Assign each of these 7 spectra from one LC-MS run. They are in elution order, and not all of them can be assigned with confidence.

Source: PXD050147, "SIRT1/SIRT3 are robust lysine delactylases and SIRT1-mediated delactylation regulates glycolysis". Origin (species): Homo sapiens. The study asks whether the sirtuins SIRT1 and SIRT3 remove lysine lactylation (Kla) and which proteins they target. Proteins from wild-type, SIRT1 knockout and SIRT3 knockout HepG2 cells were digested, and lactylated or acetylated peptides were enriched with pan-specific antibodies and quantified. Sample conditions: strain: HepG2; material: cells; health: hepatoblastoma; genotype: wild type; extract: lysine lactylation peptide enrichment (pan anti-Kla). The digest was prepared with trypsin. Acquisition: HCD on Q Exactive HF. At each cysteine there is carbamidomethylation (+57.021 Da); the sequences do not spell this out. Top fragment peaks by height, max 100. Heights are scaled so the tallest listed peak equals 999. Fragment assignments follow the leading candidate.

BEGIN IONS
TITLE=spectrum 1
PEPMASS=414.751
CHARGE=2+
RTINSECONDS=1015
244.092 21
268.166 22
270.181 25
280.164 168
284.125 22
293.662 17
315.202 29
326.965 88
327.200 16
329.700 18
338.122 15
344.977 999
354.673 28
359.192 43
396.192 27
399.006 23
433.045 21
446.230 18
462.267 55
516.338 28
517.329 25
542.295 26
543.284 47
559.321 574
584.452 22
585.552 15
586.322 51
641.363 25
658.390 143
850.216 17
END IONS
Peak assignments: y4 at 559.321, y4²⁺ at 280.164, y5 at 658.390, y3 at 462.267, y4-NH3 at 542.295, y5-NH3 at 641.363, b3 at 270.181, y5²⁺ at 329.700
Possible identities:
  AVVPSK[Lactyl]R, probable

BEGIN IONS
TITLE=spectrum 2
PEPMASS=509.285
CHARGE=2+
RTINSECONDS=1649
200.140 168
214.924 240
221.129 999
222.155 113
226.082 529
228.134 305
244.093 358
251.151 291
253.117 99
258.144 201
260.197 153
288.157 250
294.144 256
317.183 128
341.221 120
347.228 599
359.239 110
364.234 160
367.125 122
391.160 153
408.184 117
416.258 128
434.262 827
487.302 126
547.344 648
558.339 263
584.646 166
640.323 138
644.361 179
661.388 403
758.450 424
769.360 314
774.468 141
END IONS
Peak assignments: y3 at 434.262, y4 at 547.344, y2 at 347.228, b2-H2O at 226.082, y5 at 661.388, b2 at 244.093, NL internal at 228.134, SK[Lactyl] internal at 288.157, y5-NH3 at 644.361, NL-CO internal at 200.140, y6 at 774.468
Possible identities:
  ENLNLSK[Lactyl]K, likely
  ENLNLSKK[Lactyl], unlikely
These differ only in where the modification sits.

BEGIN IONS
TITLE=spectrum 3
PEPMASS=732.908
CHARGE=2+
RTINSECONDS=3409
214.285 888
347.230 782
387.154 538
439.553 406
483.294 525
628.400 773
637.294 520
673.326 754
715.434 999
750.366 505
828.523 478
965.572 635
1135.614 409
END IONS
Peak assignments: y6 at 715.434, y2 at 347.230, y5 at 628.400, y8 at 965.572, b4 at 387.154, y8²⁺ at 483.294, b6 at 637.294, b7 at 750.366, y7 at 828.523
Possible identities:
  SPSDLHISPLAK[Lactyl]K, probable
Organism: Homo sapiens

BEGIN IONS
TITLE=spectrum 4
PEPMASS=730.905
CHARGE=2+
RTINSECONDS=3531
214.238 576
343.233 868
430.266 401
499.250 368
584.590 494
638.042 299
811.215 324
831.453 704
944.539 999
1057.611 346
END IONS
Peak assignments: y8 at 944.539, y3 at 343.233, y7 at 831.453, y4 at 430.266, b6-H2O at 499.250
Possible identities:
  TGASSLLNK[Lactyl]SSPVK, possible

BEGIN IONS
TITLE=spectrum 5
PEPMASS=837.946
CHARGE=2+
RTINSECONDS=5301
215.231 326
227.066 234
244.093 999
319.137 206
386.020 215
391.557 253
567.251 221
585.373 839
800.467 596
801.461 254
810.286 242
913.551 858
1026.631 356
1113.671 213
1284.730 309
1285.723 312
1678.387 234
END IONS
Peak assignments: b2 at 244.093, y7 at 913.551, y4 at 585.373, y6 at 800.467, y8 at 1026.631, y11+i at 1285.723, y11 at 1284.730, b2-NH3 at 227.066, y9 at 1113.671
Possible identities:
  DQFGNSIINTPLK[Lactyl]R, probable
Organism: Homo sapiens

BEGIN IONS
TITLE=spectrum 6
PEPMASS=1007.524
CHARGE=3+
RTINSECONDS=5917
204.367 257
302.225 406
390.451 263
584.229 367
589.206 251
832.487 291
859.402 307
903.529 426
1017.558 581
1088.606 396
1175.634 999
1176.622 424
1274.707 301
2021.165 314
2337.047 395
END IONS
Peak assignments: y12 at 1175.634, y10 at 1017.558, y9 at 903.529, y11 at 1088.606, y13 at 1274.707, y8 at 832.487
Possible identities:
  K[Lactyl]PPKGM[Oxidation]FLSQEDVEAVSANATAATTVLR via the M+1 peak, unlikely
  KPPK[Lactyl]GM[Oxidation]FLSQEDVEAVSANATAATTVLR via the M+1 peak, unlikely
These differ only in where the modification sits.

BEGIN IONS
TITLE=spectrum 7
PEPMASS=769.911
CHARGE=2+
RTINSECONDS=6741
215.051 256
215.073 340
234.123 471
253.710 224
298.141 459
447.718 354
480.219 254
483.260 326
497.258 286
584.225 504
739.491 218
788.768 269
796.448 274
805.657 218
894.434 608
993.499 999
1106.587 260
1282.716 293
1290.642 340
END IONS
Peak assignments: b9 at 993.499, b8 at 894.434, b8²⁺ at 447.718, b12-H2O at 1290.642, b9²⁺ at 497.258, b10 at 1106.587, b5 at 480.219
Possible identities:
  GAVHDVK[Lactyl]DVLDSVL, possible